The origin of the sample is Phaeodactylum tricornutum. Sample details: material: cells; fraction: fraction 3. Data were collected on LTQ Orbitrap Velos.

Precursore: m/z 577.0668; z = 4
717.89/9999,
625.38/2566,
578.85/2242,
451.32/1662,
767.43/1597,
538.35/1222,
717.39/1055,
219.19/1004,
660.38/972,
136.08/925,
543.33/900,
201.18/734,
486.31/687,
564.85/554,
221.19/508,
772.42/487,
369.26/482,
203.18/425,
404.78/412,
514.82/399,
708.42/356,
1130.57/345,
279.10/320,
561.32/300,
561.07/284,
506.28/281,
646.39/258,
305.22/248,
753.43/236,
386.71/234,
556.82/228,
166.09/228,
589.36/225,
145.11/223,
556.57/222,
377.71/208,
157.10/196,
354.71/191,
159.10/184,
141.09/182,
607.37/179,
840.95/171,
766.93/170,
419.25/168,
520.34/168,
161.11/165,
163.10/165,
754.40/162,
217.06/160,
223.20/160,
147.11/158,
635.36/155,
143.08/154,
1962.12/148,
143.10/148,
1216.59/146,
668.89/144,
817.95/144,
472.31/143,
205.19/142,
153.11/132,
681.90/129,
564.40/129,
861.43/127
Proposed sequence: [iTRAQ8plex]-K[iTRAQ8plex]AYGGAYDVM[Oxidation]SSK[iTRAQ8plex]
Probability: 99%
Competing matches: none
Mods: an iTRAQ 8-plex tag on the N-terminus, an iTRAQ 8-plex tag on K1, oxidation on M10 and an iTRAQ 8-plex tag on K13 | Monoisotopic mass: 2304.2552 Da | Intensity explained: 73% | Measured neutral mass: 2304.238 Da | Residues the ladder does not order: none
Matched peaks: immonium Y = 136.08 | internal YD = 279.10 | tag ion = 305.22 | y4-64^2 = 354.71 | b1^2 = 369.26 | y4-18^2 = 377.71 | y4^2 = 386.71 | b2^2 = 404.78 | y1 = 451.32 | b3^2 = 486.31 | b4^2 = 514.82 | y2-18 = 520.34 | y2 = 538.35 | b5^2 = 543.33 | precursor-64^4 = 561.07 | precursor-64^4 M+1 = 561.32 | b6^2 = 578.85 | y3-18 = 607.37 | y3 = 625.38 | b7^2 = 660.38 | y4-64 = 708.42 | b8^2 = 717.89 | y4-18 = 754.40 | b9^2 = 767.43 | y4 = 772.42 | b10^2 = 840.95